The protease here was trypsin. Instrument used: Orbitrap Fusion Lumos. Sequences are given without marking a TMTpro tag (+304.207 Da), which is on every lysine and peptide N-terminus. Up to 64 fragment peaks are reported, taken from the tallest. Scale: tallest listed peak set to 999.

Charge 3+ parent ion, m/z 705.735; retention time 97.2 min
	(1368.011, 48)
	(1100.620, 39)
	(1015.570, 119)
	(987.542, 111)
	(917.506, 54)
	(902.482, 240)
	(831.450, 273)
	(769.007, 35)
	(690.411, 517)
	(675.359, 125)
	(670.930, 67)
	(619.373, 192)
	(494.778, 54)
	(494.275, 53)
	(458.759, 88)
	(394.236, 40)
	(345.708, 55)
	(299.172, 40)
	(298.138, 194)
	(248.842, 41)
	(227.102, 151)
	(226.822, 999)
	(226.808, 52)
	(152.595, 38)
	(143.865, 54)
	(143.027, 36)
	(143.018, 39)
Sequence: SAGVAPEAILAGVINAMAR (good)
PTMs: only the fixed ones
Molecular formula: C86[13C]7H160N24[15N]2O27S
Intensity explained: 53%
Bonds covered: 7 of 18
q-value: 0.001
Order not shown by the fragments: S1-V4, P6-A8, G12-V13, I14-R19
Labelled peaks: 227.102: internal PE, 298.138: internal APE, 299.172: internal INA, 619.373: b4, 675.359: y6, 690.411: b5, 831.450: y8, 902.482: y9, 987.542: b8, 1015.570: y10, 1100.620: b9